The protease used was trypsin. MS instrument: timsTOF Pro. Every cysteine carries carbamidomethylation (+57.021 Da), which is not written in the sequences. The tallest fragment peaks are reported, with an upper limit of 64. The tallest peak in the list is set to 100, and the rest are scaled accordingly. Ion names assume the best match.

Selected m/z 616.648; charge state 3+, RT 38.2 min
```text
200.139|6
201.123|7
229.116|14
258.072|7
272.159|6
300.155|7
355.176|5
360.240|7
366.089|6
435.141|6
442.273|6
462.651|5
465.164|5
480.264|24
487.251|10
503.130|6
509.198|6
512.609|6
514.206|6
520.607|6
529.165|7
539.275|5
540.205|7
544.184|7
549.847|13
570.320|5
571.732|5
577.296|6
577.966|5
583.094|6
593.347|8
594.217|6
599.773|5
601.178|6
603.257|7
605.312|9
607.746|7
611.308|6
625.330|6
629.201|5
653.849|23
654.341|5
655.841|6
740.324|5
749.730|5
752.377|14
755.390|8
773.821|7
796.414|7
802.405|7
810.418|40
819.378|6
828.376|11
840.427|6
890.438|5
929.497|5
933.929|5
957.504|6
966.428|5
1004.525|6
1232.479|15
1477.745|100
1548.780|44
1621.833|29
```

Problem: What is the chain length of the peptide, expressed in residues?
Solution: Residue count: 17.

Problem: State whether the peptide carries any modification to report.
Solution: No modification to report.

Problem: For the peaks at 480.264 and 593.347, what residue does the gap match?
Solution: Gap of 113.083 observed, consistent with residue mass 113.084 for leucine or isoleucine (L/I).

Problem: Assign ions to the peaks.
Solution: 480.264 y4; 593.347 y5 +L; 890.438 y7 +HC; 625.330 y10^2+ +VFL; 653.849 y11^2+ +G; 1477.745 y13 +GN; 1548.780 y14 +A; 810.418 y15^2+ +A; 229.116 b2 +DL; 300.155 b3 +A; 828.376 b9-NH3; 539.275 b11-H2O^2+; 201.123 a2; 272.159 a3

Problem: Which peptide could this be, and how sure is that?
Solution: DLAAGNGVFLHCLPAHR
Estimated probability: 99%

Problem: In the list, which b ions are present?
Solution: b2 and b3.

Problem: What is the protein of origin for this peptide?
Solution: Ornithine carbamoyltransferase (argF, Q9A653), residues 256 to 272.

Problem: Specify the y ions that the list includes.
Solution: y4, y5, y7, y10, y11, y13, y14 and y15.